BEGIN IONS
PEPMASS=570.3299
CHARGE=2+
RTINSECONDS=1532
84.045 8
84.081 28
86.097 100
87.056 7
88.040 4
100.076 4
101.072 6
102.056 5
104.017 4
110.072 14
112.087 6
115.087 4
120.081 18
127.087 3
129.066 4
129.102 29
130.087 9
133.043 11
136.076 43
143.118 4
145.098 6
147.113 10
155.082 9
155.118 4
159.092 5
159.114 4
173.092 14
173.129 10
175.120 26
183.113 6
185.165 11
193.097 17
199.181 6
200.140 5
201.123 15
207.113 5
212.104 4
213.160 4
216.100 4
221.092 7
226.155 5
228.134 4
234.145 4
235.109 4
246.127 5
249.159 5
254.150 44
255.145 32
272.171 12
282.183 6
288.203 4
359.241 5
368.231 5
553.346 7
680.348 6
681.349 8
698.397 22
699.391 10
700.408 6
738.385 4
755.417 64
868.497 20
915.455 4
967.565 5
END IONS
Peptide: ATVIGPNQAIR
Match confidence: very high, 99%
Modifications: none; Chemical formula: C49H86N16O15; Monoisotopic mass: 1138.6459 Da; Precursor error: -0.5 ppm; Share of listed intensity explained: 52%; Backbone bonds with an ion: 7 of 10; Precursor neutral mass: 1138.645 Da; Residues the ladder does not order: A1-T2, P6-Q8
Assignments:
immonium Q-NH3	84.045
immonium L/I	86.097
immonium N	87.056
immonium Q	101.072
immonium R-NH3	112.087
a2	145.098
b2-H2O	155.082
b2	173.092
int TV-CO	173.129
y1	175.120
int TV-H2O	183.113
int VI-CO	185.165
int TV	201.123
int PN	212.104
int VI	213.160
b3-H2O	254.150
y2	288.203
y3	359.241
y6	698.397
y7-NH3	738.385
y7	755.417
y8	868.497
y9	967.565

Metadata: Sample organism: Elysia crispata. Peptides were produced with trypsin as the protease. Which instrument and fragmentation? Q Exactive and HCD.